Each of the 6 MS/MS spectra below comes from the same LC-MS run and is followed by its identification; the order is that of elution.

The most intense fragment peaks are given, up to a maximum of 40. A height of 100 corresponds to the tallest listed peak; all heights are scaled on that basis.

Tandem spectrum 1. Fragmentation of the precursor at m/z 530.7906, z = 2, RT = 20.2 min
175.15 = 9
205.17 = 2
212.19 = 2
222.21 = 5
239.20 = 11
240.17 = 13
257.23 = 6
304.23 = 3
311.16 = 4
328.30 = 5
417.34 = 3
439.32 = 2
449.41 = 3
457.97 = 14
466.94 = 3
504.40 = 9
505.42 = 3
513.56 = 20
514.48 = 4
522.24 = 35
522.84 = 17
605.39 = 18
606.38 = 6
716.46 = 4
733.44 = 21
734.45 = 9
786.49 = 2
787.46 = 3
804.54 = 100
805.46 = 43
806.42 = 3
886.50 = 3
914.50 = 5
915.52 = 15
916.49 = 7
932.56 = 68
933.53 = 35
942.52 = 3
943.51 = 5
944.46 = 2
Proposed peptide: KQAQTSIER (0.99)
Formula: C43H77N15O16 | Theoretical neutral mass: 1059.5673 Da | Intensity explained: 87% | Precursor neutral mass: 1059.567 Da | Order not shown by the fragments: none
Annotation:
- 175.15: y1
- 304.23: y2
- 417.34: y3
- 504.40: y4
- 605.39: y5
- 733.44: y6
- 804.54: y7
- 932.56: y8
- 466.94: y8^2
- 257.23: b2
- 328.30: b3
- 886.50: b8
- 716.46: y6-17
- 786.49: y7-18
- 787.46: y7-17
- 914.50: y8-18
- 915.52: y8-17
- 457.97: y8-18^2
- 239.20: b2-18
- 240.17: b2-17
- 311.16: b3-17
- 439.32: b4-17
- 522.24: prec-18^2
- 505.42: y4 13C
- 606.38: y5 13C
- 734.45: y6 13C
- 805.46: y7 13C
- 916.49: y8-17 13C
- 933.53: y8 13C

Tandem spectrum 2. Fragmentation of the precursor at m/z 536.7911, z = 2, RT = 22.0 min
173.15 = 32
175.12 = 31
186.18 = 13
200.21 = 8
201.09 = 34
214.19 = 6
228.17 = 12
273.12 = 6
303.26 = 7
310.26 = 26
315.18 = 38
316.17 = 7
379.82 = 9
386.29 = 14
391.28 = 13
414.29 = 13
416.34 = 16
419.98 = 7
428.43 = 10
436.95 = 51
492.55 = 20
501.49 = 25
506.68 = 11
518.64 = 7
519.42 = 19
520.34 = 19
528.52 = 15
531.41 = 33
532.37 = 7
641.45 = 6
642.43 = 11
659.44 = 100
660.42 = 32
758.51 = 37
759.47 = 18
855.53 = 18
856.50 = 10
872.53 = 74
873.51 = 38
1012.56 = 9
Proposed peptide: AENVQDIKR (0.99)
Formula: C44H77N15O16 | Theoretical neutral mass: 1071.5673 Da | Intensity explained: 78% | Precursor neutral mass: 1071.568 Da | Order not shown by the fragments: none
Annotation:
- 175.12: y1
- 303.26: y2
- 416.34: y3
- 531.41: y4
- 659.44: y5
- 758.51: y6
- 379.82: y6^2
- 872.53: y7
- 436.95: y7^2
- 501.49: y8^2
- 201.09: b2
- 315.18: b3
- 414.29: b4
- 641.45: y5-18
- 642.43: y5-17
- 855.53: y7-17
- 492.55: y8-18^2
- 173.15: a2
- 386.29: a4
- 532.37: y4 13C
- 660.42: y5 13C
- 759.47: y6 13C
- 856.50: y7-17 13C
- 873.51: y7 13C

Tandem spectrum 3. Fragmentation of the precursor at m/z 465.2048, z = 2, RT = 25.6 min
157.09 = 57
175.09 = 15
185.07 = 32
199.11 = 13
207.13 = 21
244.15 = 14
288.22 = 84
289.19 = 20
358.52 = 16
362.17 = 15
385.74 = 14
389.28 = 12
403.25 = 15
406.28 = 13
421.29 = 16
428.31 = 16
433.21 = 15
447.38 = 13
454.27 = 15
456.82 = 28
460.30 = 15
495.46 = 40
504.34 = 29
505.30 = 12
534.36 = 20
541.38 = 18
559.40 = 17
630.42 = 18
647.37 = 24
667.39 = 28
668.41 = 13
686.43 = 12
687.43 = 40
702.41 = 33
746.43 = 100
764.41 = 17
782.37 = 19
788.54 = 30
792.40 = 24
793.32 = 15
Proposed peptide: M[Oxidation]DYTDIR (0.99)
Formula: C38H60N10O15S | Theoretical neutral mass: 928.3960 Da | Intensity explained: 30% | Precursor neutral mass: 928.395 Da | Order not shown by the fragments: none
Annotation:
- 175.09: y1
- 288.22: y2
- 403.25: y3
- 504.34: y4
- 667.39: y5
- 782.37: y6
- 157.09: y1-18
- 764.41: y6-18
- 505.30: y4 13C
- 668.41: y5 13C

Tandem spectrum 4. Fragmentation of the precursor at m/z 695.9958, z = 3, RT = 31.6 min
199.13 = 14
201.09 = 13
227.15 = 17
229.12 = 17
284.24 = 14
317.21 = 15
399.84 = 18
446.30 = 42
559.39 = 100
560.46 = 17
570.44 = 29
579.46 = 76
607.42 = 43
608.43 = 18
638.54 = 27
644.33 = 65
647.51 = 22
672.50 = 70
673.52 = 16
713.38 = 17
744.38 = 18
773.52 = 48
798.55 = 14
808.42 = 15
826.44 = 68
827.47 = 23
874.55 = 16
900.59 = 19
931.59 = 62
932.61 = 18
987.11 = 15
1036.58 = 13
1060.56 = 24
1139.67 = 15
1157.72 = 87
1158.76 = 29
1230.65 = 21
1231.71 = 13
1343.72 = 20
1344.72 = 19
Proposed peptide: IDDGDNILDNTGVHPEAYK (0.90)
Formula: C89H136N24O34 | Theoretical neutral mass: 2084.9651 Da | Intensity explained: 31% | Precursor neutral mass: 2084.966 Da | Order not shown by the fragments: D3-I7, D9-T11, G12-V13, P15-K19
Annotation:
- 607.42: y5
- 744.38: y6
- 900.59: y8
- 1230.65: y11
- 1343.72: y12
- 672.50: y12^2
- 987.11: y18^2
- 229.12: b2
- 826.44: y7-17
- 201.09: a2 or b4^2
- 608.43: y5 13C
- 827.47: y7-17 13C
- 1231.71: y11 13C
- 1344.72: y12 13C

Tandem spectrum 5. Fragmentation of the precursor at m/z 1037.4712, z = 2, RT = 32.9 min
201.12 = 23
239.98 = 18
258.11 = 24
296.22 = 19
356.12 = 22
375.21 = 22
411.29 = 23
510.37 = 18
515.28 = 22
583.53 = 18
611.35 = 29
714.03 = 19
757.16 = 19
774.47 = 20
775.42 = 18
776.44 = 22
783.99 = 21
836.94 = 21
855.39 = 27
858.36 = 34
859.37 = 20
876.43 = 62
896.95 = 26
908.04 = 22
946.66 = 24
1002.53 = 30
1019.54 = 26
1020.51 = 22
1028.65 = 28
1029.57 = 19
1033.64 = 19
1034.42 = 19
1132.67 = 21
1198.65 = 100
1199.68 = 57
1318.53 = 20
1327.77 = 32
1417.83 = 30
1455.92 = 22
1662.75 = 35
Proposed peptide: DMQEDKEPVFDTYDTIK (0.90)
Formula: C90H136N20O34S | Theoretical neutral mass: 2072.9249 Da | Intensity explained: 41% | Precursor neutral mass: 2072.928 Da | Order not shown by the fragments: D1-Q3, E4-D5, P8-V9, D11-T15, I16-K17
Annotation:
- 855.39: y7
- 1002.53: y8
- 1198.65: y10
- 1327.77: y11
- 1455.92: y12
- 375.21: b3
- 876.43: b7
- 908.04: b15^2
- 858.36: b7-18
- 1028.65: prec-18^2
- 1199.68: y10 13C

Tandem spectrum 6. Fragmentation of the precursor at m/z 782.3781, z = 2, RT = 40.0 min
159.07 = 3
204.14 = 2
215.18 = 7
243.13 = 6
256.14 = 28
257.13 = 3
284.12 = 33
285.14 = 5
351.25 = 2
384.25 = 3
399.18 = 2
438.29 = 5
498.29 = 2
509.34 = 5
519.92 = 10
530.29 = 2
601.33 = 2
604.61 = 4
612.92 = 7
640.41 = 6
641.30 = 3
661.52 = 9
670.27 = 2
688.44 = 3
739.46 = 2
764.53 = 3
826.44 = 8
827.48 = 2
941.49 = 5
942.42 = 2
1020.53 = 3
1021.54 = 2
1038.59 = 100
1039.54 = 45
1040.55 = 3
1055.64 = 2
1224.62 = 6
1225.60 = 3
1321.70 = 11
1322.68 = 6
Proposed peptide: LEPWPDSVMASFGK (0.99)
Formula: C72H106N16O21S | Theoretical neutral mass: 1562.7439 Da | Intensity explained: 74% | Precursor neutral mass: 1562.742 Da | Order not shown by the fragments: L1-E2, G13-K14
Annotation:
- 204.14: y2
- 351.25: y3
- 438.29: y4
- 509.34: y5
- 640.41: y6
- 739.46: y7
- 826.44: y8
- 941.49: y9
- 1038.59: y10
- 519.92: y10^2
- 1224.62: y11
- 612.92: y11^2
- 1321.70: y12
- 661.52: y12^2
- 243.13: b2
- 1055.64: b9
- 1020.53: y10-18
- 215.18: a2
- 498.29: a4
- 159.07: Imm-W
- 641.30: y6 13C
- 827.48: y8 13C
- 942.42: y9 13C
- 1039.54: y10 13C
- 1225.60: y11 13C
- 1322.68: y12 13C

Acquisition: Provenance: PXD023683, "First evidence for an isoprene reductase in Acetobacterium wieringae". An anaerobic enrichment culture dominated by Acetobacterium wieringae (with a minor Comamonas sp.) was grown on H2/bicarbonate with or without isoprene to find proteins involved in isoprene reduction to methylbutene. Label-free comparative metaproteomics of replicate cultures from both conditions was combined with metagenome-assembled genomes. Experimental condition: organism: enrichment culture (Acetobacterium wieringae and Comamonas sp.); material: cells; medium: H2/bicarbonate minimal medium; treatment: no isoprene; time: 10 days. Protease: trypsin. MS2 spectra: HCD, acquired on Orbitrap Fusion Lumos. The fragment scans are low resolution (about ±0.5 m/z).